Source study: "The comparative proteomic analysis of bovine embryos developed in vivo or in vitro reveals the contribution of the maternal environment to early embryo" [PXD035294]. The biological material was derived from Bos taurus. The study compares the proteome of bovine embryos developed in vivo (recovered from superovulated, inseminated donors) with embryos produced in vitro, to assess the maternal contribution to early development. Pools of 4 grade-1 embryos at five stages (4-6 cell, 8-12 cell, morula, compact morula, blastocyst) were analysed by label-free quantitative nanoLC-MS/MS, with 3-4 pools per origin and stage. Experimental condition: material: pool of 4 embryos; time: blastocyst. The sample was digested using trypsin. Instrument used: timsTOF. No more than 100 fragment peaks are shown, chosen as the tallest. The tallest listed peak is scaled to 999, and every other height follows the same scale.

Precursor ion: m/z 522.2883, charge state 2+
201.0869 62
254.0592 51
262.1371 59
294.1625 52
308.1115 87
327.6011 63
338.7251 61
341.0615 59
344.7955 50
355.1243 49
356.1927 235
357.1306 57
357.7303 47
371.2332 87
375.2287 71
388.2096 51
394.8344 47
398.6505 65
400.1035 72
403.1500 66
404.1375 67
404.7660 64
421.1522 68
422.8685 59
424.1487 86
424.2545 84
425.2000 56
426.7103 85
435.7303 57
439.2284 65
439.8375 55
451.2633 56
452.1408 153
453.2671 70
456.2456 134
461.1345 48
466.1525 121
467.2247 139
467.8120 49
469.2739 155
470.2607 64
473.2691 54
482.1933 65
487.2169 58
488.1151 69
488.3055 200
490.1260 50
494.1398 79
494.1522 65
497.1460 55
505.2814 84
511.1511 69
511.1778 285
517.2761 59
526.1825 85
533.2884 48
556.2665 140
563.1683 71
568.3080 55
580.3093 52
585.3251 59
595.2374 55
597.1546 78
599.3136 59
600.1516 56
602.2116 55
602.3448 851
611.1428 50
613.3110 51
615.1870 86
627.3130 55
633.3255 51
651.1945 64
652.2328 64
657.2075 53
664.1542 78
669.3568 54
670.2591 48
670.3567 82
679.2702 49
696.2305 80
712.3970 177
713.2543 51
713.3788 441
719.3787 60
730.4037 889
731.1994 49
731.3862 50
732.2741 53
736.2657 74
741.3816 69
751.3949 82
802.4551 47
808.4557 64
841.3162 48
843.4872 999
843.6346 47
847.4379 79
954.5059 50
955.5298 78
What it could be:
#1 AEIQNLLDK, 0.99
Modifications: none
Elemental formula: C45H78N12O16
Calculated monoisotopic mass: 1042.5659 Da
Mass error: -3.7 ppm
Matched intensity: 44%
Protein match: Coiled-coil domain containing 186 (CCDC186, F1MFA7)
Residues: 532-540
Species: Bos taurus
Neutral mass: 1042.562 Da
Order taken from the database: A1-E2, D8-K9
Matched peaks:
262.1371  y2 +DK
488.3055  y4 +LL
602.3448  y5 +N
730.4037  y6 +Q
843.4872  y7 +I
201.0869  b2 +AE
556.2665  b5 +IQN
669.3568  b6 +L
585.3251  y5-NH3
712.3970  y6-H2O
713.3788  y6-NH3
954.5059  y8-H2O
425.2000  b4-NH3
356.1927  int IQN
456.2456  int NLLD
469.2739  int IQNL